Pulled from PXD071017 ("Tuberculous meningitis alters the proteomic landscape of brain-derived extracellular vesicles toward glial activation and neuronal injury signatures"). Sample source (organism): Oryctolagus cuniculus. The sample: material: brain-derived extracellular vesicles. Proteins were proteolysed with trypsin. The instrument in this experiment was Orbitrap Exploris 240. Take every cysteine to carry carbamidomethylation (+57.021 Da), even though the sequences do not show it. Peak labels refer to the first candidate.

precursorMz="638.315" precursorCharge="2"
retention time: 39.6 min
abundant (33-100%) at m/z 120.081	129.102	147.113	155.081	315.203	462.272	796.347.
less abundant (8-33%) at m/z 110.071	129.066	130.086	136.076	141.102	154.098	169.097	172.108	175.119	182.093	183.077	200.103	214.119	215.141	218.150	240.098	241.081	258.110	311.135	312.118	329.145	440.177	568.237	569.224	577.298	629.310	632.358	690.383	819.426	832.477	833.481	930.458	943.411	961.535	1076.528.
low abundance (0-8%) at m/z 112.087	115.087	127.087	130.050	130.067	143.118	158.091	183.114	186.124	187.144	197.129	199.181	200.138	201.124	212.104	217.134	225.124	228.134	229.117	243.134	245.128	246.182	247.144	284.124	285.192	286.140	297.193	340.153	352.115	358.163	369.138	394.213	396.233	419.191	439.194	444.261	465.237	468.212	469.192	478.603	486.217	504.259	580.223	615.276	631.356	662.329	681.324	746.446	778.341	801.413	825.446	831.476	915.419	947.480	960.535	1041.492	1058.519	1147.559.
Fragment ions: {"315.20": "y3", "129.10": "y1-H2O", "462.27": "y4", "147.11": "y1", "796.35": "b7-H2O", "120.08": "F immonium", "172.11": "a2", "183.08": "b2-NH3", "130.09": "y1-NH3", "690.38": "y6", "819.43": "y7", "218.15": "y2", "182.09": "b2-H2O", "240.10": "int(EQ-H2O)", "577.30": "y5", "312.12": "b3-NH3", "943.41": "b8-H2O", "258.11": "int(EQ)", "200.10": "b2", "629.31": "precursor-H2O++", "329.15": "b3", "215.14": "int(EL-CO)", "1076.53": "y9", "930.46": "y8-NH3", "569.22": "b5-NH3", "169.10": "int(PA)", "141.10": "int(PA-CO)", "568.24": "b5-H2O", "311.14": "b3-H2O", "440.18": "b4-NH3", "947.48": "y8", "243.13": "int(EL)", "297.19": "y3-H2O", "801.41": "y7-H2O", "1147.56": "y10", "201.12": "y2-NH3", "681.32": "b6-H2O", "245.13": "int(FP)", "229.12": "int(LD)", "217.13": "int(FP-CO)", "439.19": "b4-H2O", "200.14": "y2-H2O", "340.15": "int(ELD-H2O)", "444.26": "y4-H2O", "1058.52": "y9-H2O", "358.16": "int(ELD)", "465.24": "y8-H2O++", "486.22": "int(QELD)", "225.12": "int(EL-H2O)"}
Ranked matches:
- QAEQELDFPAK (confidence 0.99)
Chemical formula: C56H86N14O20
Observed mass: 1274.615 Da